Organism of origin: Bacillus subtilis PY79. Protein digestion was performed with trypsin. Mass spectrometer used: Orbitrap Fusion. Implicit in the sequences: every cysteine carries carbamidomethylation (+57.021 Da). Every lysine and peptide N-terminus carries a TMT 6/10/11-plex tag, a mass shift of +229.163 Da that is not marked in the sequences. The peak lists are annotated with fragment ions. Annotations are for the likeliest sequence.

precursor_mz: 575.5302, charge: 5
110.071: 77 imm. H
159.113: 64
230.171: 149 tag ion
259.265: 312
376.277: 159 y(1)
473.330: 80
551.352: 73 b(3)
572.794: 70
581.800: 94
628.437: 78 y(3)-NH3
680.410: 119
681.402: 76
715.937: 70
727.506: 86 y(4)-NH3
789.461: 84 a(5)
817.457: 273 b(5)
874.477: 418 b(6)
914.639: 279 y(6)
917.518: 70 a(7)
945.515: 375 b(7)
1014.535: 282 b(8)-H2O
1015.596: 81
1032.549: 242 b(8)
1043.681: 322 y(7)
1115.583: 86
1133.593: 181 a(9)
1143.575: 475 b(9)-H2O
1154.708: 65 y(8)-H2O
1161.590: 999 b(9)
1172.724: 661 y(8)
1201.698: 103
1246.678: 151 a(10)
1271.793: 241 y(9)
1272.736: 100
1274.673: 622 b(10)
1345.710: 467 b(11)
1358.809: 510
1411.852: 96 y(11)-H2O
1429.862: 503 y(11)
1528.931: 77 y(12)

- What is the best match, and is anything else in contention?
  #1 HALEHGASELAVASVEEGIVLRK (0.99)

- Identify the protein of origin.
  Alanine racemase 2 (alr2, P94494), residues 53 to 75.

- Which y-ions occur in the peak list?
  y1, y6, y7, y8, y9, y11 and y12.

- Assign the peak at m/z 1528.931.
  It is y(12) at m/z 1528.931: the last 12 residues (VASVEEGIVLRK), charge 1+.

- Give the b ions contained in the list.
  b3, b5, b6, b7, b8, b9, b10 and b11.